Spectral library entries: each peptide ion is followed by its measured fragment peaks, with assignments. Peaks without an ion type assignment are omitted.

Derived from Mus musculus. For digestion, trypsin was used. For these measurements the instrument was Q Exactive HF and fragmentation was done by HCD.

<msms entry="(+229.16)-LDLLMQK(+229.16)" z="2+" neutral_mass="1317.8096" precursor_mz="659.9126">
<moz>230.1704 458.2816 684.4512 376.2760 635.3751 571.3668 343.2542 504.3343 748.4563 976.5675</moz>
<intensity>100 56 27 25 22 22 10 10 9 8</intensity>
<label>"whole tag" "b(2)" "b(4)" "y(1)" "y(3)" "b(3)" "b(1)" "y(2)" "y(4)" "y(6)"</label>
</msms>
Probability: 0.99

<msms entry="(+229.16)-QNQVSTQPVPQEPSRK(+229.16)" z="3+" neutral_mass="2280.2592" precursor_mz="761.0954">
<moz>1070.6168 600.3311 230.1706 699.3993 1266.7379 1015.5385 699.4359 358.2287 716.4625 535.8122 1053.5905 786.4321 472.2721 376.2757 243.1091 226.1189 330.2338 355.1614 887.4794 572.3362 869.4694 671.4046 1582.8757 342.1774 633.8731 828.4785 768.4213 987.5434 230.1138 997.5276 171.0766 189.0873 1211.6598 1169.6860 859.4839 444.2769 998.5124 1249.7114 845.5051 198.1240 689.3893 973.5661</moz>
<intensity>100 90 88 51 43 42 41 37 36 33 31 31 30 28 24 24 22 21 21 20 18 14 13 12 12 11 10 10 10 9 9 8 8 7 7 7 7 6 6 5 5 5</intensity>
<label>"y(7)" "b(3)" "whole tag" "b(4)" "y(9)" "b(7)" "y(4)-NH3" "b(1)" "y(4)" "y(7)++" "y(7)-NH3" "b(5)" "b(2)" "y(1)" "int NQ" "int QP" "a(1)" "int PQE" "b(6)" "a(3)" "b(6)-H2O" "a(4)" "y(12)" "int NQV" "y(9)++" "y(5)-NH3" "b(5)-H2O" "a(7)" "int TQ" "b(7)-H2O" "int ST-H2O" "int ST" "b(9)" "y(8)" "a(6)" "a(2)" "b(7)-NH3" "y(9)-NH3" "y(5)" "int QP-CO" "y(10)-NH3++" "y(6)"</label>
</msms>
Probability: 0.99

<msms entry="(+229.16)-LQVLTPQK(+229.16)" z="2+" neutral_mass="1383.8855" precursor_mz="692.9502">
<moz>230.1705 601.3873 471.3129 343.2540 376.2760 570.3818 683.4653 315.2591 702.4345 784.5131 200.1397 542.3868 226.1187 504.3341 228.1344 443.3185 815.5154 552.3710</moz>
<intensity>100 54 43 33 24 22 22 21 13 10 10 9 4 4 4 4 4 2</intensity>
<label>"whole tag" "y(3)" "b(2)" "b(1)" "y(1)" "b(3)" "b(4)" "a(1)" "y(4)" "b(5)" "int QV-CO" "a(3)" "int PQ" "y(2)" "int QV" "a(2)" "y(5)" "b(3)-H2O"</label>
</msms>
Probability: 0.99

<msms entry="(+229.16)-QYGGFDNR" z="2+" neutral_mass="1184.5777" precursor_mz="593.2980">
<moz>230.1705 289.1619 175.1191 272.1352 358.2287 120.0811 330.2335 635.3361 158.0923 136.0758 578.3146 897.4283 665.3018 377.1462 828.3638</moz>
<intensity>100 94 58 47 41 37 31 27 24 8 7 6 4 4 4</intensity>
<label>"whole tag" "y(2)" "y(1)" "y(2)-NH3" "b(1)" "imm(F)" "a(1)" "b(4)" "y(1)-NH3" "imm(Y)" "b(3)" "b(6)" "y(6)" "int FDN" "y(7)"</label>
</msms>
Probability: 0.99

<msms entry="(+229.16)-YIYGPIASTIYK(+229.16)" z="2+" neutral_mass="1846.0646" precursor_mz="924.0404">
<moz>230.1704 393.2334 506.3177 365.2386 376.2756 539.3392 726.4025 669.3817 478.3228 840.5028 183.1494 652.4238 936.5394 753.4708 908.5441 1178.7021 911.5409 641.3867 136.0758 1007.5768 1121.6761 268.1657 339.2031 155.0817 1341.7596 1177.6466 282.1813 1195.6570 431.2290 211.1444 1094.6099 318.1452 1066.6146 369.2147</moz>
<intensity>100 83 40 32 25 24 23 19 13 9 9 7 7 6 6 6 6 6 4 4 3 3 3 3 3 3 2 2 2 2 1 1 1 1</intensity>
<label>"whole tag" "b(1)" "b(2)" "a(1)" "y(1)" "y(2)" "b(4)" "b(3)" "a(2)" "y(5)" "int PI-CO" "y(3)" "b(6)" "y(4)" "a(6)" "y(9)" "y(6)" "a(3)" "imm(Y)" "b(7)" "y(8)" "int GPI" "int GPIA" "int GP" "y(10)" "b(9)-H2O" "int PIA" "b(9)" "int IYGP" "int PI" "b(8)" "int YGP" "a(8)" "int PIAS"</label>
</msms>
Probability: 0.99

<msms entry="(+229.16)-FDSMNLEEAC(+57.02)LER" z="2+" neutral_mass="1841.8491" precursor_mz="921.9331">
<moz>230.1705 175.1191 492.2656 824.3815 648.3135 1351.5984 579.2974 937.4637 1066.5085 377.2384 710.3384 349.2431 158.0925 777.3565 133.0432 246.1272 682.3432 243.1340 1195.5525 551.3030 796.3856 343.1071 1019.4818 1133.5229 287.1351 1466.6199 417.2458 906.3984 304.1620 259.0927 400.2192 333.1227 577.2769 560.2495 1266.5846 274.1221 1116.4958 215.1392 909.4709 228.1347 1264.5643 246.0905 232.0753 361.1179 120.0812 561.2881</moz>
<intensity>100 80 63 57 36 30 28 22 21 20 19 18 18 17 14 14 14 13 11 11 11 10 10 10 10 9 9 8 8 8 8 7 7 7 7 7 6 6 6 5 5 5 3 3 3 3</intensity>
<label>"whole tag" "y(1)" "b(2)" "b(5)" "y(5)" "y(11)" "b(3)" "b(6)" "b(7)" "b(1)" "b(4)" "a(1)" "y(1)-NH3" "y(6)" "imm(C(cam))" "int C(+57.02)L-CO" "a(4)" "int LE" "b(8)" "a(3)" "a(5)" "int EAC(+57.02)-H2O" "y(8)" "y(9)" "y(2)-NH3" "y(12)" "y(3)" "y(7)" "y(2)" "int EE" "y(3)-NH3" "int SMN" "y(4)" "y(4)-NH3" "b(9)" "int C(+57.02)L" "y(9)-NH3" "int LE-CO" "a(6)" "int NL" "y(10)" "int MN" "int AC(+57.02)" "int EAC(+57.02)" "imm(F)" "b(3)-H2O"</label>
</msms>
Probability: 0.99